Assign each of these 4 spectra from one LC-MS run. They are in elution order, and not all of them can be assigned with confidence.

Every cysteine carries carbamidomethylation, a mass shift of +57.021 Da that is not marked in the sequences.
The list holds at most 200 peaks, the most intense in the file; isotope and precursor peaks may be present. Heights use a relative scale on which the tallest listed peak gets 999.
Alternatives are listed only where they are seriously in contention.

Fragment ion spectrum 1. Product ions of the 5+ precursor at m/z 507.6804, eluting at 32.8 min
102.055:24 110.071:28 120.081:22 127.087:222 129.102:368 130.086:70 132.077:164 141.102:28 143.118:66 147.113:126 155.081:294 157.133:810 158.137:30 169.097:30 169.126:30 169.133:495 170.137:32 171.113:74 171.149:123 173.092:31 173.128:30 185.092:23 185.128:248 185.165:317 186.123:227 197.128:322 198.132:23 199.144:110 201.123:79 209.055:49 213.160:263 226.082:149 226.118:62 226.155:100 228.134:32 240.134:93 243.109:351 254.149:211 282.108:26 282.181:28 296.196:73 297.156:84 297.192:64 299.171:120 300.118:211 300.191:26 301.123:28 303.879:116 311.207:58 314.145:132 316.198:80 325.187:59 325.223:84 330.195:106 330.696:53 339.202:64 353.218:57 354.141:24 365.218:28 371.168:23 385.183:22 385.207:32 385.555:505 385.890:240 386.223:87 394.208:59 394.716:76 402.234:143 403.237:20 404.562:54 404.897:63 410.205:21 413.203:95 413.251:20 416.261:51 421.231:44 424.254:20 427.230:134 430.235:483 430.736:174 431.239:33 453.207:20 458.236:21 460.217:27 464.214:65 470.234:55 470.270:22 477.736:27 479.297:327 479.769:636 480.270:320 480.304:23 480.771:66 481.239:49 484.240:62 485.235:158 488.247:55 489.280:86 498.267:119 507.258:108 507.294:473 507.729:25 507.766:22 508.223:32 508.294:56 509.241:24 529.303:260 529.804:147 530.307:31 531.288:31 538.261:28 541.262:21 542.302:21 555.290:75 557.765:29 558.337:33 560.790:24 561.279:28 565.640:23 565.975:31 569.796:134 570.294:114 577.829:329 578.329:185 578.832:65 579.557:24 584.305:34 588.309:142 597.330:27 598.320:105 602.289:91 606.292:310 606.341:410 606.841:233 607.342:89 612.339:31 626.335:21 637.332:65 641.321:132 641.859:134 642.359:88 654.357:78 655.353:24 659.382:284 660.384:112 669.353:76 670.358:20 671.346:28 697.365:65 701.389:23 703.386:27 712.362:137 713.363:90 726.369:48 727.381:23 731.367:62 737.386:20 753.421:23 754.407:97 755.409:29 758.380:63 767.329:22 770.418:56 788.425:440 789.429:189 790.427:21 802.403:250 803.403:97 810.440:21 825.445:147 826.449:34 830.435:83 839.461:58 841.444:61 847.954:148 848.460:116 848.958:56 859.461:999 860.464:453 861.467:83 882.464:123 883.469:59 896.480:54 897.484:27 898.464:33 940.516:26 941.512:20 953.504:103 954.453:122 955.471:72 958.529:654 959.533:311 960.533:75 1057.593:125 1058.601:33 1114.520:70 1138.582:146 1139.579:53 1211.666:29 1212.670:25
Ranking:
1) AINQAGVGKPSDLAGPVVAETRPGTK isolated at M+1	high
Explained intensity: 70% | Protein: Myomesin-1 (MYOM1, P52179) | Species: Homo sapiens
Explained peaks:
102.055	E immonium
127.087	internal GP-CO
129.102	y1-H2O+
130.086	y1-NH3+
143.118	internal VA-CO
147.113	y1+
155.081	internal GP
157.133	a2+
158.137	a2+ isotope
169.133	internal PV-CO
170.137	internal PV-CO isotope
171.113	internal VA
171.149	internal VV-CO
185.092	internal PS
185.128	b2+
186.123	internal GK
197.128	internal PV
198.132	internal PV isotope
199.144	internal VV
226.118	internal AGP
226.155	internal KP
228.134	internal IN
243.109	internal NQ
254.149	internal GPV
282.108	internal PSD-H2O
296.196	internal PVV
299.171	b3+
300.118	internal PSD
301.123	internal PSD isotope
314.145	internal NQA
325.187	internal AGPV
330.195	y6++
330.696	y6++ isotope
339.202	internal LAGP
353.218	internal GPVV
371.168	internal NQAG
385.207	y4-NH3+
385.555	y11+++
385.890	y11+++ isotope
386.223	y11+++ 2nd isotope
394.716	y7++
402.234	y4+
403.237	y4+ isotope
404.562	y12+++
404.897	y12+++ isotope
410.205	b4-NH3+
413.203	internal PSDL
421.231	y8-H2O++
427.230	b4+
430.235	y8++
430.736	y8++ isotope
431.239	y8++ 2nd isotope
458.236	internal AETR
470.270	a5+
479.769	y9++
480.270	y9++ isotope
480.771	y9++ 2nd isotope
481.239	b5-NH3+
484.240	internal PSDLA
498.267	b5+
529.303	y10++
529.804	y10++ isotope
530.307	y10++ 2nd isotope
538.261	b6-NH3+
541.262	internal PSDLAG
555.290	b6+
558.337	y5+
560.790	b12-H2O++
561.279	b12-NH3++
565.640	y17+++
565.975	y17+++ isotope
569.796	b12++
570.294	b12++ isotope
577.829	y11++
578.329	y11++ isotope
578.832	y11++ 2nd isotope
597.330	y12-H2O++
606.341	y12++
606.841	y12++ isotope
607.342	y12++ 2nd isotope
626.335	b13++
637.332	b7-NH3+
641.859	y13++
642.359	y13++ isotope
654.357	b7+
659.382	y6+
660.384	y6+ isotope
770.418	y7-H2O+
788.425	y7+
789.429	y7+ isotope
790.427	y7+ 2nd isotope
841.444	y8-H2O+
847.954	y17++
848.460	y17++ isotope
848.958	y17++ 2nd isotope
859.461	y8+
860.464	y8+ isotope
861.467	y8+ 2nd isotope
940.516	y19++
958.529	y9+
959.533	y9+ isotope
960.533	y9+ 2nd isotope
1057.593	y10+
1058.601	y10+ isotope
1138.582	b12+
1139.579	b12+ isotope
1211.666	y12+
1212.670	y12+ isotope

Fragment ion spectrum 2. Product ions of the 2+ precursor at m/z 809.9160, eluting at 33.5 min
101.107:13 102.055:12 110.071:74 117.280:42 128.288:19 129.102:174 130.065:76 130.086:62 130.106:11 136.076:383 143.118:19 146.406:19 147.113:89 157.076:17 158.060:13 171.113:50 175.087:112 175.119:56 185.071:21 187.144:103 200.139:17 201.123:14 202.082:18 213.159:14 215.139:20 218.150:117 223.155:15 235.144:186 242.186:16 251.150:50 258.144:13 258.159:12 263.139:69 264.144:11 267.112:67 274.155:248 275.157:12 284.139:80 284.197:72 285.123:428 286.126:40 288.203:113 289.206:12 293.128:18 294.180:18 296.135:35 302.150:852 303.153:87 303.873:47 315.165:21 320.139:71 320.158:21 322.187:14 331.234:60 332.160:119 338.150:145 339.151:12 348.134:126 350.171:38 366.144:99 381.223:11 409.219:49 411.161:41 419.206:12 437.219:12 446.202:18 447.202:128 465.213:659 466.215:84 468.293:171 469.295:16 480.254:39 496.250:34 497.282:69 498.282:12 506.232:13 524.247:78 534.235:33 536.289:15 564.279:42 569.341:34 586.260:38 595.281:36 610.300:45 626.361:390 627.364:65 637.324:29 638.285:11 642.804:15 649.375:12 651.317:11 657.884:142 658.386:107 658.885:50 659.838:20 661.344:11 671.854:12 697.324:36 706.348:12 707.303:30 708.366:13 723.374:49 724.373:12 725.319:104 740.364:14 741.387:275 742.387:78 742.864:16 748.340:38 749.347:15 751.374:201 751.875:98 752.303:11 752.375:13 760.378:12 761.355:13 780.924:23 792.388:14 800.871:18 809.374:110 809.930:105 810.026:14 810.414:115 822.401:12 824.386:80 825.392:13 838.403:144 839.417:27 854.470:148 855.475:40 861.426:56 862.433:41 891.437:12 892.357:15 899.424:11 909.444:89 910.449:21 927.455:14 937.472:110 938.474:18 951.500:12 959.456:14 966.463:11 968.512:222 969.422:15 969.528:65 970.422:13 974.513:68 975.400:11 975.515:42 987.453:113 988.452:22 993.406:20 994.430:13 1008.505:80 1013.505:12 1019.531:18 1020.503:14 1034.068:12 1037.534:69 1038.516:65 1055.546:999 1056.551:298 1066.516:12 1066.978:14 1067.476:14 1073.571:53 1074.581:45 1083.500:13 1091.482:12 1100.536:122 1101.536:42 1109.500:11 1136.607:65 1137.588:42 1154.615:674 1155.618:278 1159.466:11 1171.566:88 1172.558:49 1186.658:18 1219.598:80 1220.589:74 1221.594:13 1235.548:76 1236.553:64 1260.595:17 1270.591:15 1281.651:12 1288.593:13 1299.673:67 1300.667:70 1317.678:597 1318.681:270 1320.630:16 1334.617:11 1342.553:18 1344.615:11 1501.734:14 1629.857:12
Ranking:
1) VW(+15.99)YVSNIDGTHIAK	medium
Explained peaks:
101.107	K immonium
110.071	H immonium
129.102	y1-H2O+
130.086	y1-NH3+
130.106	y1-H2O+ isotope
136.076	Y immonium
147.113	y1+
200.139	y2-H2O+
201.123	y2-NH3+
202.082	internal SN
218.150	y2+
223.155	internal HI-CO
235.144	internal YV-CO
251.150	internal HI
263.139	internal YV
264.144	internal YV isotope
274.155	a2+
275.157	a2+ isotope
284.139	b2-H2O+
296.135	internal GTH
302.150	b2+
303.153	b2+ isotope
315.165	internal SNI
322.187	internal HIA
331.234	y3+
332.160	internal YVS-H2O
338.150	internal W(+15.99)Y-CO
339.151	internal W(+15.99)Y-CO isotope
350.171	internal YVS
366.144	internal W(+15.99)Y
409.219	internal GTHI
411.161	internal DGTH
437.219	a3+
447.202	b3-H2O+
465.213	b3+
466.215	b3+ isotope
468.293	y4+
469.295	y4+ isotope
536.289	a4+
564.279	b4+
569.341	y5+
626.361	y6+
627.364	y6+ isotope
651.317	b5+
723.374	y7-H2O+
724.373	y7-H2O+ isotope
741.387	y7+
742.387	y7+ isotope
751.374	y13-H2O++
751.875	y13-H2O++ isotope
752.375	y13-H2O++ 2nd isotope
760.378	y13++
854.470	y8+
855.475	y8+ isotope
968.512	y9+
1037.534	y10-H2O+
1038.516	y10-NH3+
1055.546	y10+
1056.551	y10+ isotope
1136.607	y11-H2O+
1137.588	y11-NH3+
1154.615	y11+
1155.618	y11+ isotope
1260.595	a11+
1270.591	b11-H2O+
1288.593	b11+
1299.673	y12-H2O+
1300.667	y12-H2O+ isotope
1317.678	y12+
1318.681	y12+ isotope
1501.734	y13-H2O+

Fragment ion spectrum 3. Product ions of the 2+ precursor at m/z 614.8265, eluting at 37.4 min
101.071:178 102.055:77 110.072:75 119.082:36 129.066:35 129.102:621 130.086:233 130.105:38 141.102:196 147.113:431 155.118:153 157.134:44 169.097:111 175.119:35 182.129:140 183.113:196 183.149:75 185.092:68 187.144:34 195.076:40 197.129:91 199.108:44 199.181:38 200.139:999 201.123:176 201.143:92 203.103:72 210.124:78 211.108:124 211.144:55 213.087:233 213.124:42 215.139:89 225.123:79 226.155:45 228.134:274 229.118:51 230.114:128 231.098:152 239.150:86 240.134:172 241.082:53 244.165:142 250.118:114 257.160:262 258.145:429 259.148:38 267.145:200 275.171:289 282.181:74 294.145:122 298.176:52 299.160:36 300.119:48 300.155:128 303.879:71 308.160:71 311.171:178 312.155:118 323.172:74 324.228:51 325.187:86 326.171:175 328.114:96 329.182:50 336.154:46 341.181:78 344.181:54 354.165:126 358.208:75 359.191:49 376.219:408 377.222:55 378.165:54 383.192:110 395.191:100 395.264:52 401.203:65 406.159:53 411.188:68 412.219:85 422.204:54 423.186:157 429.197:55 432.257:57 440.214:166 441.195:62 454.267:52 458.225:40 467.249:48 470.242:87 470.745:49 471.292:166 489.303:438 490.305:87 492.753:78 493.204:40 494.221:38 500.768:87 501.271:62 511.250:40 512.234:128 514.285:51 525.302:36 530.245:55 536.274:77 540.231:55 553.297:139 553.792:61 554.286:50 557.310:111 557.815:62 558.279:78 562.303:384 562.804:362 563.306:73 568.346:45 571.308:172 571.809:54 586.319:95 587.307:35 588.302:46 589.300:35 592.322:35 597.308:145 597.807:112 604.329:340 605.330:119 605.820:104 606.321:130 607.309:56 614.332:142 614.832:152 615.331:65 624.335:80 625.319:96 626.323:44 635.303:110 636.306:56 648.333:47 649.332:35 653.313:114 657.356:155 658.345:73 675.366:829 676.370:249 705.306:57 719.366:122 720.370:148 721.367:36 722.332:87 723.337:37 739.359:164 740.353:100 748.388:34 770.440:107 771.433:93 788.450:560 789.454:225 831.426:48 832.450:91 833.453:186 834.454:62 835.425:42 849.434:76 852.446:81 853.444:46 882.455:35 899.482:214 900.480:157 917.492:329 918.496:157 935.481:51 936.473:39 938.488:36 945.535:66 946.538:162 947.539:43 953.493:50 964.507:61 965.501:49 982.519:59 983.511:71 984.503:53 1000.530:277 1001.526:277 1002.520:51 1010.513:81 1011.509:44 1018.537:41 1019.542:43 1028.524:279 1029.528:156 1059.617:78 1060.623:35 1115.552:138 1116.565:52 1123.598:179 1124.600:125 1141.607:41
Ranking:
1) N(-17.03)ITEIADLTQK	low
Explained peaks:
101.071	Q immonium
102.055	E immonium
129.102	y1-H2O+
130.086	y1-NH3+
130.105	y1-H2O+ isotope
147.113	y1+
183.113	a2+
187.144	internal IT-CO
197.129	internal IT-H2O
201.123	internal DL-CO
203.103	internal TE-CO
211.108	b2+
213.087	internal TE-H2O
215.139	internal IT
229.118	internal DL
230.114	internal TQ
231.098	internal TE
257.160	y2-H2O+
258.145	y2-NH3+
259.148	y2-NH3+ isotope
275.171	y2+
294.145	b3-H2O+
300.155	internal IAD
312.155	b3+
326.171	internal ITE-H2O
329.182	y6-H2O++
344.181	internal ITE
358.208	y3-H2O+
359.191	y3-NH3+
376.219	y3+
377.222	y3+ isotope
401.203	internal ADLT
423.186	b4-H2O+
429.197	internal EIAD
441.195	b4+
458.225	internal DLTQ
471.292	y4-H2O+
489.303	y4+
490.305	y4+ isotope
500.768	y9-H2O++
501.271	y9-H2O++ isotope
536.274	b5-H2O+
554.286	b5+
557.310	y10-H2O++
557.815	y10-H2O++ isotope
586.319	y5-H2O+
587.307	y5-NH3+
604.329	y5+
605.330	y5+ isotope
605.820	precursor-H2O++
606.321	precursor-H2O++ isotope
607.309	b6-H2O+
625.319	b6+
626.323	b6+ isotope
657.356	y6-H2O+
658.345	y6-NH3+
675.366	y6+
676.370	y6+ isotope
722.332	b7-H2O+
723.337	b7-H2O+ isotope
770.440	y7-H2O+
788.450	y7+
789.454	y7+ isotope
835.425	b8-H2O+
899.482	y8-H2O+
900.480	y8-H2O+ isotope
917.492	y8+
918.496	y8+ isotope
936.473	b9-H2O+
1000.530	y9-H2O+
1001.526	y9-H2O+ isotope
1018.537	y9+
1019.542	y9+ isotope

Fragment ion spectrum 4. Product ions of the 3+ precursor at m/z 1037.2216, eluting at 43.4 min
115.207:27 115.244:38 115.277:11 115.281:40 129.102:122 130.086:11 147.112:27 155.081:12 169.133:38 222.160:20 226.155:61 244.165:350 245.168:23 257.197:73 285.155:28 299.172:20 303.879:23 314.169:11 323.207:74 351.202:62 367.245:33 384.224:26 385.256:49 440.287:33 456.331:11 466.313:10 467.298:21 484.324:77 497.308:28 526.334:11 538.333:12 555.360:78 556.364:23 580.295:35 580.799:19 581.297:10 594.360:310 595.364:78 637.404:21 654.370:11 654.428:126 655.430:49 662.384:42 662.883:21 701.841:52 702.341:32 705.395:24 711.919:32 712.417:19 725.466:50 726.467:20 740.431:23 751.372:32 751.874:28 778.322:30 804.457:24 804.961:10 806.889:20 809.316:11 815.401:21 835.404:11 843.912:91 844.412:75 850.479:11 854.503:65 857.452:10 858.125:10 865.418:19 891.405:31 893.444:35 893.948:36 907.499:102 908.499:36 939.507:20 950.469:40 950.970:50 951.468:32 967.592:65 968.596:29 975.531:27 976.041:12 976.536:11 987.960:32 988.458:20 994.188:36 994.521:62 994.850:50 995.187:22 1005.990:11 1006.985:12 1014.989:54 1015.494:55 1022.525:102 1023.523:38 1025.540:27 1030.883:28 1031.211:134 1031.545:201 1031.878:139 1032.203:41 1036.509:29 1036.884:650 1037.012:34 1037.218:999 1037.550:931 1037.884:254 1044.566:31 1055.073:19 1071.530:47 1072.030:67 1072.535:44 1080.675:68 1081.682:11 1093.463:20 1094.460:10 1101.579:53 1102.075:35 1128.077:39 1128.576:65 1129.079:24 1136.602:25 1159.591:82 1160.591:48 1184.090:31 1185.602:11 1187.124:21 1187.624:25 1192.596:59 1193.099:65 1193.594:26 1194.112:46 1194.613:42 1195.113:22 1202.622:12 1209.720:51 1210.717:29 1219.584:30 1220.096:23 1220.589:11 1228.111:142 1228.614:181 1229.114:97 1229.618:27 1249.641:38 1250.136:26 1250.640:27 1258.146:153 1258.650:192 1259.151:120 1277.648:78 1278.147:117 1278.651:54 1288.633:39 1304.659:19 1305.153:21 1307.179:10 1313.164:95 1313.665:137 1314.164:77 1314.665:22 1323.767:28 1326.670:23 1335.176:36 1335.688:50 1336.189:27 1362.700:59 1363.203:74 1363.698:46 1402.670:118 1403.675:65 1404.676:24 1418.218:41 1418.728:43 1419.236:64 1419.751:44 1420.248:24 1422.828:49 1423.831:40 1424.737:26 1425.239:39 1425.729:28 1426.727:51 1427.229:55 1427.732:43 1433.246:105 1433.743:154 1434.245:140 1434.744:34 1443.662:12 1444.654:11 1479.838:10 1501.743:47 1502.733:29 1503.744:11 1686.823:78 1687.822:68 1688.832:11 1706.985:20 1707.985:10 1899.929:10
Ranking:
1) KKQVAVAELLENVGQVNEHDGGAQPGPVPK isolated at M+1	high
Explained intensity: 92% | Protein: Wolframin (WFS1, O76024) | Species: Homo sapiens
Explained peaks:
129.102	b2++
130.086	y1-NH3+
147.112	y1+
155.081	internal PG
226.155	y2-H2O+
244.165	y2+
245.168	y2+ isotope
257.197	b2+
285.155	internal VGQ
299.172	internal QVA
314.169	internal AEL
351.202	internal PGPV
367.245	b3-H2O+
384.224	internal VGQV
385.256	b3+
440.287	y4+
456.331	a4+
466.313	b4-H2O+
467.298	b4-NH3+
484.324	b4+
497.308	y5+
538.333	b5-NH3+
555.360	b5+
556.364	b5+ isotope
580.295	y12++
580.799	y12++ isotope
581.297	y12++ 2nd isotope
594.360	y6+
595.364	y6+ isotope
637.404	b6-NH3+
654.428	b6+
655.430	b6+ isotope
662.384	b12++
662.883	b12++ isotope
701.841	y14++
702.341	y14++ isotope
705.395	y7-NH3+
711.919	b13++
712.417	b13++ isotope
725.466	b7+
726.467	b7+ isotope
740.431	b14++
751.372	y15++
751.874	y15++ isotope
804.457	b15++
804.961	b15++ isotope
806.889	y16-NH3++
815.401	y16++
835.404	y17-NH3++
843.912	y17++
844.412	y17++ isotope
850.479	y9+
854.503	b8+
893.444	y18++
893.948	y18++ isotope
907.499	y10+
908.499	y10+ isotope
950.469	y19++
950.970	y19++ isotope
951.468	y19++ 2nd isotope
967.592	b9+
968.596	b9+ isotope
975.531	b18++
976.041	b18++ isotope
976.536	b18++ 2nd isotope
994.188	y29+++
994.521	y29+++ isotope
994.850	y29+++ 2nd isotope
995.187	y29+++ 3rd isotope
1005.990	y20-H2O++
1014.989	y20++
1015.494	y20++ isotope
1022.525	y11+
1023.523	y11+ isotope
1030.883	precursor-H2O+++
1031.211	precursor-NH3+++
1031.545	precursor-NH3+++ isotope
1031.878	precursor-NH3+++ 2nd isotope
1032.203	precursor-NH3+++ 3rd isotope
1036.884	precursor+++
1037.218	precursor+++ isotope
1037.550	precursor+++ 2nd isotope
1037.884	precursor+++ 3rd isotope
1071.530	y21++
1072.030	y21++ isotope
1072.535	y21++ 2nd isotope
1080.675	b10+
1081.682	b10+ isotope
1101.579	b20++
1102.075	b20++ isotope
1128.077	y22++
1128.576	y22++ isotope
1129.079	y22++ 2nd isotope
1159.591	y12+
1160.591	y12+ isotope
1184.090	y23-NH3++
1185.602	b23-NH3++
1192.596	y23++
1193.099	y23++ isotope
1193.594	y23++ 2nd isotope
1209.720	b11+
1210.717	b11+ isotope
1228.111	y24++
1228.614	y24++ isotope
1229.114	y24++ 2nd isotope
1229.618	y24++ 3rd isotope
1249.641	b24-NH3++
1250.136	b24-NH3++ isotope
1250.640	b24-NH3++ 2nd isotope
1258.146	b24++
1258.650	b24++ isotope
1259.151	b24++ 2nd isotope
1277.648	y25++
1278.147	y25++ isotope
1278.651	y25++ 2nd isotope
1288.633	y13+
1304.659	y26-NH3++
1305.153	y26-NH3++ isotope
1313.164	y26++
1313.665	y26++ isotope
1314.164	y26++ 2nd isotope
1314.665	y26++ 3rd isotope
1323.767	b12+
1326.670	b26-NH3++
1335.176	b26++
1335.688	b26++ isotope
1336.189	b26++ 2nd isotope
1362.700	y27++
1363.203	y27++ isotope
1363.698	y27++ 2nd isotope
1402.670	y14+
1403.675	y14+ isotope
1404.676	y14+ 2nd isotope
1418.218	y28-NH3++
1418.728	y28-NH3++ isotope
1419.236	y28-NH3++ 2nd isotope
1422.828	b13+
1423.831	b13+ isotope
1424.737	b28-NH3++
1425.239	b28-NH3++ isotope
1425.729	b28-NH3++ 2nd isotope
1426.727	y28++
1427.229	y28++ isotope
1427.732	y28++ 2nd isotope
1433.246	b28++
1433.743	b28++ isotope
1434.245	b28++ 2nd isotope
1434.744	b28++ 3rd isotope
1479.838	b14+
1501.743	y15+
1502.733	y15+ isotope
1503.744	y15+ 2nd isotope
1686.823	y17+
1687.822	y17+ isotope
1688.832	y17+ 2nd isotope
1706.985	b16+
1707.985	b16+ isotope
1899.929	y19+

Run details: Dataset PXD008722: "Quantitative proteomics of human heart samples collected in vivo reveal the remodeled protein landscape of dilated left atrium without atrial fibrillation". Sample from Homo sapiens. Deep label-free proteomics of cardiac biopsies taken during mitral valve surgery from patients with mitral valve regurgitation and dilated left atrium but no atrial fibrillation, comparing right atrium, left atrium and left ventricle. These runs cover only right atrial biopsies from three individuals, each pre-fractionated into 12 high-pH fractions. Sample details: material: right atrium biopsy; clinical group: mitral valve regurgitation; fraction: 7. The digesting enzyme was trypsin. The mass spectrometer used was Q Exactive, with HCD as the fragmentation method.